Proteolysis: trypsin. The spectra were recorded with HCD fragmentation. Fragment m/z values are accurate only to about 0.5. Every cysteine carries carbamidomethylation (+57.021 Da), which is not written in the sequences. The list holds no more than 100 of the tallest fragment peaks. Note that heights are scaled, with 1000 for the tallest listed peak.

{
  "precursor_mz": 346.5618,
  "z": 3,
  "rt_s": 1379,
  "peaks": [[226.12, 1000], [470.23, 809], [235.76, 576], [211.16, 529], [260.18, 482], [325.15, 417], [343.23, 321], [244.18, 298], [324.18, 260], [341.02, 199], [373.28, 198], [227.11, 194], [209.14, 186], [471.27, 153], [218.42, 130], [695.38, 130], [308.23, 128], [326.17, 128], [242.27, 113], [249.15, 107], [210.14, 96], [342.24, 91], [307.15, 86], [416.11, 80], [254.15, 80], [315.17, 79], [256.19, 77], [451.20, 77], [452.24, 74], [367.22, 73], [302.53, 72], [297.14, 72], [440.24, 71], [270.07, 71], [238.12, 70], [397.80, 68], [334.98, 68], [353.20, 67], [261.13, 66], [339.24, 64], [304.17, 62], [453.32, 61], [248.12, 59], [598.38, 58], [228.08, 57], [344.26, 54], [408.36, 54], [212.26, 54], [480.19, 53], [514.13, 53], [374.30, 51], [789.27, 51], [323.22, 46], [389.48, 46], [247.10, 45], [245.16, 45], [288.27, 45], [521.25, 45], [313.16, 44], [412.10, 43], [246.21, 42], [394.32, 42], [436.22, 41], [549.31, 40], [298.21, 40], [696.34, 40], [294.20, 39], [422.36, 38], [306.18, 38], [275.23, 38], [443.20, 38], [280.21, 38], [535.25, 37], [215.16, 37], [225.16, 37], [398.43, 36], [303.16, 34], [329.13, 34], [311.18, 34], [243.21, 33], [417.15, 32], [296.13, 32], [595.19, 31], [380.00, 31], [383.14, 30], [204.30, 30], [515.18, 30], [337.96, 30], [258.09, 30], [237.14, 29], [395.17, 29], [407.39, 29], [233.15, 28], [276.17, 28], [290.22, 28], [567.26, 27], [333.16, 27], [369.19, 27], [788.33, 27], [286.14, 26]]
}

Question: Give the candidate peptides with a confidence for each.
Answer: DKVPKPLLK
Probability correct: 98%
Alternatives: none

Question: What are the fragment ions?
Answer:
226.12: b2-H2O
235.76: y4²⁺
242.27: y2-H2O
244.18: b2
260.18: y2
308.23: y8³⁺
324.18: b6-H2O²⁺
325.15: b3-H2O
343.23: b3
373.28: y3
374.30: y3 isotope
440.24: b4
470.23: y4
471.27: y4 isotope
598.38: y5
695.38: y6
696.34: y6 isotope

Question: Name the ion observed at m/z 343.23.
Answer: Ion b3 is the peak at m/z 343.23: the first 3 residues (DKV), charge 1+.